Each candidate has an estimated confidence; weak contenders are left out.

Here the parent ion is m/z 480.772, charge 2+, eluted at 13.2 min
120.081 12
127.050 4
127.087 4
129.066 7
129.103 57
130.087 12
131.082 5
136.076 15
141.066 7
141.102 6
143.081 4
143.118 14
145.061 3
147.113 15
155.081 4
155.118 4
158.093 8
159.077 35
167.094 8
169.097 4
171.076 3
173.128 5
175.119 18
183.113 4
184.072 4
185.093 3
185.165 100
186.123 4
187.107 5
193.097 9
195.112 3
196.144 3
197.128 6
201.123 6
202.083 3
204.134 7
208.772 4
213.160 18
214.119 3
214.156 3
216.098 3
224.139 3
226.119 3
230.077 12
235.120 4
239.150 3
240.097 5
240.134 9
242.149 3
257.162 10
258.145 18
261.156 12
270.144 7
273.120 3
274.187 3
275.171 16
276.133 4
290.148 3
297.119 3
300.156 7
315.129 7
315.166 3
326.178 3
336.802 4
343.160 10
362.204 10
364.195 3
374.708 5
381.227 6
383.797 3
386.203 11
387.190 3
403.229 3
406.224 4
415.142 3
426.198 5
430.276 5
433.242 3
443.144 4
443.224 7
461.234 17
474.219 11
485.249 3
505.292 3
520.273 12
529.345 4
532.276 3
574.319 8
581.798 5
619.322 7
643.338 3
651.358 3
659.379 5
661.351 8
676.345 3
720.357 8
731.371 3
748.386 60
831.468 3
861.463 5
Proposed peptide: VLSSIE(cam)QK
Chance of being right: 55%
Next best: VISSIE(cam)QK - 35%
Marked peaks, taking the likeliest candidate: 147.113: y1+; 275.171: y2+; 461.234: y3+; 574.319: y4+; 661.351: y5+; 748.386: y6+; 861.463: y7+; 213.160: b2+; 129.103: y1-H2O+; 130.087: y1-NH3+; 257.162: y2-H2O+; 258.145: y2-NH3+; 443.224: y3-H2O+; 643.338: y5-H2O+; 185.165: a2+; 387.190: int SIE(cam); 474.219: int SSIE(cam)

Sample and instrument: Peptides were produced with trypsin as the protease. These are HCD spectra acquired on Q Exactive HF.